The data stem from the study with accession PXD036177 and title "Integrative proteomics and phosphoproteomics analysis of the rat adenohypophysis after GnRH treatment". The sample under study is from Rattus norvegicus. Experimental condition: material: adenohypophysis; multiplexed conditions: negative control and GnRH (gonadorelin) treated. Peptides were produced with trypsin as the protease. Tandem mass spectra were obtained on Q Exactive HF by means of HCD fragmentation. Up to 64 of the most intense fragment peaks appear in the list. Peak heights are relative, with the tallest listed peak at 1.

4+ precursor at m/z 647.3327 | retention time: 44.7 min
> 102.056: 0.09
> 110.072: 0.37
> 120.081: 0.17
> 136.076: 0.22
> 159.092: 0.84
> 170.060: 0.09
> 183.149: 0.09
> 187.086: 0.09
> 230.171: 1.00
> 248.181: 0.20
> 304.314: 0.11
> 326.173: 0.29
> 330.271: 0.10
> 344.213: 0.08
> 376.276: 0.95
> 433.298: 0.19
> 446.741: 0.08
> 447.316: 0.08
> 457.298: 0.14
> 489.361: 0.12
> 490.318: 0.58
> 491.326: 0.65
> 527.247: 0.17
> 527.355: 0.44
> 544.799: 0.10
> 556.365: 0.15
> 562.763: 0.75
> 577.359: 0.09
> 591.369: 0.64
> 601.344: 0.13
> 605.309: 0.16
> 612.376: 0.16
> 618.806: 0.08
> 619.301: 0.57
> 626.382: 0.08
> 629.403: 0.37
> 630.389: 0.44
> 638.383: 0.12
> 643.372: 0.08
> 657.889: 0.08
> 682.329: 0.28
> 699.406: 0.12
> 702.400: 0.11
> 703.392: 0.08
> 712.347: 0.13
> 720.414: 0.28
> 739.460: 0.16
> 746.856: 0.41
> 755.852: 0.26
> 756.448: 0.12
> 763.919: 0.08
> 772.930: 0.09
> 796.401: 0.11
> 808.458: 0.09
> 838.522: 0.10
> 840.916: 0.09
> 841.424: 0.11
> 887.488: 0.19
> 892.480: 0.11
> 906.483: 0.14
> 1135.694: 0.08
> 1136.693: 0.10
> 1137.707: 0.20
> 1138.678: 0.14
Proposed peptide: (+229.16)-QEQAHDDAIWSVAWETNK(+229.16)
Certainty: 0.99
Calculated mass: 2585.2916 Da
Precursor error: +3.9 ppm
Intensity explained: 52%
Protein's organism: Rattus norvegicus
Precursor neutral mass: 2585.302 Da
Stretches of unproven order: Q1-D7, V12-A13
Labelled peaks: 376.276 [y1]; 490.318 [y2]; 591.369 [y3]; 720.414 [y4]; 906.483 [y5]; 527.247 [b7^2]; 562.763 [b8^2]; 619.301 [b9^2]; 712.347 [b10^2]; 755.852 [b11^2]; 840.916 [b13^2]; 702.400 [y4-H2O]; 703.392 [y4-NH3]; 746.856 [b11-H2O^2]; 796.401 [b12-H2O^2]; 102.056 [imm E]; 110.072 [imm H]; 159.092 [imm W]; 230.171 [cleaved tag]; 841.424 [b13^2+i]